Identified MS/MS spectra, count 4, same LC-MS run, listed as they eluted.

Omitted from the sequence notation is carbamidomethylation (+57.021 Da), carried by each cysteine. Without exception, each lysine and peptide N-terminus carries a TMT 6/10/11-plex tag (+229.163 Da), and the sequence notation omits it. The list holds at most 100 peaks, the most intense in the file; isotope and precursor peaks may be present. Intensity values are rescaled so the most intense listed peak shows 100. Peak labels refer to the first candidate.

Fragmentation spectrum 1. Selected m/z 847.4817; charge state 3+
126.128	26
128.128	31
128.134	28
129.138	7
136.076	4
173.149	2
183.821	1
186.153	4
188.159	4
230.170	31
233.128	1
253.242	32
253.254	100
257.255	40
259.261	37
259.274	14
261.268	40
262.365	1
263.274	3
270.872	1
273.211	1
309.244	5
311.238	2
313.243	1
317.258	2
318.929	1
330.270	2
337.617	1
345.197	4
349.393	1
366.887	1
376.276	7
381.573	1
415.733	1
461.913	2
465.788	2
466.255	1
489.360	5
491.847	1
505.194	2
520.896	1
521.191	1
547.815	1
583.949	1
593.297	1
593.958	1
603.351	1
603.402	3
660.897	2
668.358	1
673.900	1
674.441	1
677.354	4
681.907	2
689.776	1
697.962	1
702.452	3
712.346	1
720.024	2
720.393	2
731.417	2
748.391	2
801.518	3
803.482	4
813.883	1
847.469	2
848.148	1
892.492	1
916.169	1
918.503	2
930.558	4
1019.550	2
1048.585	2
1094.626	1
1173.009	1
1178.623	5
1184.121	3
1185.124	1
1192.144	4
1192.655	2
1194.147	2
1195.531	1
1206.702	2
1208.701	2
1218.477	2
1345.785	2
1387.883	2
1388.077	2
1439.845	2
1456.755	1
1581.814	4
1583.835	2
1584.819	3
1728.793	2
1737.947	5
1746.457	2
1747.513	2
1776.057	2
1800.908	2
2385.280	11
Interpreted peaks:
- 128.128: reporter
- 230.170: cleaved tag
- 128.134: reporter
- 126.128: reporter
- 376.276: y1
- 129.138: reporter
- 1178.623: y8
- 1737.947: b10
- 489.360: y2
- 803.482: y5
- 136.076: Y immonium
- 345.197: b1
- 930.558: b4
- 603.402: y3
- 801.518: b3
- 702.452: b2
- 918.503: y6
- 1206.702: b6
- 465.788: b4^2
- 681.907: b7^2
- 1345.785: b7-NH3
- 674.441: y4
Possible identities: {"DKVEYLRPYDEANLK": "90%"}

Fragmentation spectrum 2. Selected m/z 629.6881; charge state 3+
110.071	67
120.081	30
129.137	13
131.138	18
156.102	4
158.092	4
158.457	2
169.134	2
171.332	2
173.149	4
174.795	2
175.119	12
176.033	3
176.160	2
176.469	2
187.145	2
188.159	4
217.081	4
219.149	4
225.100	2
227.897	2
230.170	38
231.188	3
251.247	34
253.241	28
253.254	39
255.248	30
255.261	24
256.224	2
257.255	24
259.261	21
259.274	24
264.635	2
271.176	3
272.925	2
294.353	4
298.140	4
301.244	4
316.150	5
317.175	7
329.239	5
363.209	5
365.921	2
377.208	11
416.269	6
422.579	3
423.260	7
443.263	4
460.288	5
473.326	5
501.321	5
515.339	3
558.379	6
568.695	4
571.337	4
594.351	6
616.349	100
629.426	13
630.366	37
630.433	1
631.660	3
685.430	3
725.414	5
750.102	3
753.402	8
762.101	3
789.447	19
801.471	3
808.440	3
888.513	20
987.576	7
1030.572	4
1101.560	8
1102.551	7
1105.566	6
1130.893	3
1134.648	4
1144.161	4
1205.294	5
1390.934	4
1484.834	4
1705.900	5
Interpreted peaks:
- 616.349: b4
- 110.071: H immonium
- 230.170: cleaved tag
- 120.081: F immonium
- 888.513: y8
- 789.447: y7
- 131.138: reporter
- 129.137: reporter
- 175.119: y1
- 377.208: b5^2
- 753.402: b5
- 987.576: y9
- 725.414: a5
- 460.288: y4
- 473.326: a3
- 501.321: b3
- 316.150: int. VSE
- 298.140: int. VSE-H2O
- 158.092: y1-NH3
- 1134.648: y10
- 217.081: int. SE
- 443.263: y4-NH3
- 271.176: y2-NH3
Possible identities: {"TGIDHFVVSEIATLR": "99%"}

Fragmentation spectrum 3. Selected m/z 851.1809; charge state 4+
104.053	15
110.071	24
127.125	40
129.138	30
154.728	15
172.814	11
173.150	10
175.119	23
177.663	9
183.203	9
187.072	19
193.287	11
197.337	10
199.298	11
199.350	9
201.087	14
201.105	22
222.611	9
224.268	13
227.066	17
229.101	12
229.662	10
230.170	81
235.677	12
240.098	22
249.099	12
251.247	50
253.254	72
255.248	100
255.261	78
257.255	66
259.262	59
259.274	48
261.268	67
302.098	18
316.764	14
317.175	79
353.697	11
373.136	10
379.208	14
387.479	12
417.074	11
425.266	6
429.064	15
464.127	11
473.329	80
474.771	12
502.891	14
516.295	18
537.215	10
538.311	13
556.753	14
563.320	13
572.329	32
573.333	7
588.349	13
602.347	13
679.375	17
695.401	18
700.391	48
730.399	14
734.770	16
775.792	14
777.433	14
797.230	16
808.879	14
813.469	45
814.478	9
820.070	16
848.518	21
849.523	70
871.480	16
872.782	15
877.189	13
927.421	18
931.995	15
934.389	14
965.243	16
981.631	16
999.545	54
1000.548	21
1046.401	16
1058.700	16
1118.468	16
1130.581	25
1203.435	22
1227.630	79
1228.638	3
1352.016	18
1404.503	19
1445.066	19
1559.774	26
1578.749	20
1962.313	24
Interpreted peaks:
- 230.170: cleaved tag
- 1227.630: y9
- 849.523: b3
- 999.545: y7
- 700.391: y5
- 813.469: y6
- 127.125: reporter
- 572.329: y4
- 129.138: reporter
- 1130.581: y8
- 110.071: H immonium
- 175.119: y1
- 1000.548: y7 M+1
- 302.098: int. GED
- 104.053: M immonium
- 379.208: int. LQH
- 730.399: b8^2
- 602.347: b6^2
- 538.311: b5^2
- 373.136: int. GEDA
- 814.478: y6 M+1
- 573.333: y4 M+1
- 425.266: b3^2
- 1228.638: y9 M+1
Possible identities: {"KFDPEQQQVGEDAEDPMWLQHLFR": "90%"}

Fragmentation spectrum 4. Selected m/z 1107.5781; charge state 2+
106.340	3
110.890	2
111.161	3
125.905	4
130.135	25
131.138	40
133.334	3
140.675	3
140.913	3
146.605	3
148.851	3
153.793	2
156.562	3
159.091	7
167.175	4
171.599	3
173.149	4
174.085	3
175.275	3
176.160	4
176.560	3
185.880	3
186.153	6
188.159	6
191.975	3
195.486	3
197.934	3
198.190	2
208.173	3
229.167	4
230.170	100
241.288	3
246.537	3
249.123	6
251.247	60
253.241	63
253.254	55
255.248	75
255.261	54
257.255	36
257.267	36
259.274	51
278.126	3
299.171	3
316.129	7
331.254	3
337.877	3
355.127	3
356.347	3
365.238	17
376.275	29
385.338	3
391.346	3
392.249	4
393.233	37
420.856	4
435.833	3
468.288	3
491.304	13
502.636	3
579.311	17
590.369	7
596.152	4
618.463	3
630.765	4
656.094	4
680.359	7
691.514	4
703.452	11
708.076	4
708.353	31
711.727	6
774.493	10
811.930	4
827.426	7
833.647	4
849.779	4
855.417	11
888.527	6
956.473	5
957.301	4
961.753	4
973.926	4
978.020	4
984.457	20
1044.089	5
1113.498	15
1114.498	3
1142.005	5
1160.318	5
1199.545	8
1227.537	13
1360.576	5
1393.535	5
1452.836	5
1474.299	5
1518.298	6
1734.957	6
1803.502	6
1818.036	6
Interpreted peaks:
- 230.170: cleaved tag
- 131.138: reporter
- 393.233: b1
- 708.353: b3
- 376.275: y1
- 130.135: reporter
- 984.457: b5
- 579.311: b2
- 365.238: a1
- 1113.498: b6
- 1227.537: b7
- 491.304: y2
- 855.417: b4
- 703.452: y4
- 774.493: y5
- 1199.545: a7
- 159.091: W immonium
- 827.426: a4
- 680.359: y10^2
- 590.369: y3
- 888.527: y6
- 956.473: a5
- 299.171: int. NAL
- 1114.498: b6 M+1
Possible identities: {"YWEFEENVNALVDK": "99%"}

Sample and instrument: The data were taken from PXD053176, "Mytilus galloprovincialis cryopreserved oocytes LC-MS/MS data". Sample: Mytilus galloprovincialis. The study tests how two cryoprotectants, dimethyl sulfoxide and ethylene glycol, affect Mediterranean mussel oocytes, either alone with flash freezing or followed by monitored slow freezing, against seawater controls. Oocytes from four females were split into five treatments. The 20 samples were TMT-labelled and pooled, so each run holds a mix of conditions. Recorded for this sample: material: oocytes; multiplexed conditions: seawater control, DMSO 1.5 M, ethylene glycol 1.5 M, each cryoprotectant with flash freezing or monitored slow freezing; fraction: 5. The proteins were cleaved with trypsin. Acquired on LTQ Orbitrap Elite.